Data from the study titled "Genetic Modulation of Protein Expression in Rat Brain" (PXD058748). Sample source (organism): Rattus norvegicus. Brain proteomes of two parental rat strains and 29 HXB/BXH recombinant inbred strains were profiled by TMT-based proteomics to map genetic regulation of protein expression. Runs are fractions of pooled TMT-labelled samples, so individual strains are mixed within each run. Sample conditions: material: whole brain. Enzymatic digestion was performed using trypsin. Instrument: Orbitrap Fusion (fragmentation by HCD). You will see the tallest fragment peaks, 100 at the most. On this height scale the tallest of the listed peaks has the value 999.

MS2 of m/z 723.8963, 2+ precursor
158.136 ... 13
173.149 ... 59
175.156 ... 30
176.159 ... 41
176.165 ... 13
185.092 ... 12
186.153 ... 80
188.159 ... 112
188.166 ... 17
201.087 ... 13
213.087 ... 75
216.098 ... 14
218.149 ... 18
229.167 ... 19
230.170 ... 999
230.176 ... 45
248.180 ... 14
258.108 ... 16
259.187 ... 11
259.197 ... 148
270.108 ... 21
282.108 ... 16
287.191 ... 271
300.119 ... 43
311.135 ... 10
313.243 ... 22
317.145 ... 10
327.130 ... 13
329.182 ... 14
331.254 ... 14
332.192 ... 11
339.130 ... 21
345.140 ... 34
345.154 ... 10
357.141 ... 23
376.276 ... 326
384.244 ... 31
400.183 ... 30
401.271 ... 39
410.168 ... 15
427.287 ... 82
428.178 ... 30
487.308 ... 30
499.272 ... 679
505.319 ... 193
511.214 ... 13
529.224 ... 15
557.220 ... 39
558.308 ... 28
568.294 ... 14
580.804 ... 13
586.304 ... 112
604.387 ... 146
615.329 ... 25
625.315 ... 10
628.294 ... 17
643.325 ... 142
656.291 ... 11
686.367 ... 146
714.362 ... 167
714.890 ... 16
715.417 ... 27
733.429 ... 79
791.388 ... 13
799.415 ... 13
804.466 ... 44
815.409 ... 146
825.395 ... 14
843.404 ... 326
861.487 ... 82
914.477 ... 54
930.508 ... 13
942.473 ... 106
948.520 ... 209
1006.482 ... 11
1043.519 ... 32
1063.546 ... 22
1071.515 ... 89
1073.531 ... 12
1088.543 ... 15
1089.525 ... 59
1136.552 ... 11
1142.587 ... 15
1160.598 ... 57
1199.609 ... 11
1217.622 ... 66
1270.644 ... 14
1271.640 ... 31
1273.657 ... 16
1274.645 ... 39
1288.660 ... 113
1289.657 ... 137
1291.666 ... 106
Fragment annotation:
376.276,y1
505.319,y2
604.387,y3
733.429,y4
804.466,y5
861.487,y6
948.520,y7
1063.546,y8
1160.598,y9
580.804,y9++
287.191,b1
384.244,b2
499.272,b3
586.304,b4
643.325,b5
714.362,b6
843.404,b7
942.473,b8
1071.515,b9
487.308,y2-H2O
715.417,y4-H2O
930.508,y7-H2O
1142.587,y9-H2O
568.294,b4-H2O
625.315,b5-H2O
825.395,b7-H2O
259.197,a1
558.308,a4
615.329,a5
686.367,a6
815.409,a7
914.477,a8
1043.519,a9
714.890,precursor-H2O++
185.092,int. PD-CO
201.087,int. AE
213.087,int. PD
216.098,int. SGA
258.108,int. GAE
282.108,int. PDS-H2O
300.119,int. PDS
345.140,int. SGAE
357.141,int. PDSG
428.178,int. PDSGA
557.220,int. PDSGAE
230.170,whole tag
Interpretation: [TMT6plex]-GPDSGAEVEK[TMT6plex] [99%]
PTMs: a TMT 6/10/11-plex tag on the N-terminus and a TMT 6/10/11-plex tag on K10
Chemical formula: C56[13C]8H105N13[15N]2O22
Monoisotopic mass: 1445.7768 Da
Precursor mass error: +0.9 ppm
Share of listed intensity explained: 77%
Bond coverage: 9 of 9
Residues the ladder does not order: none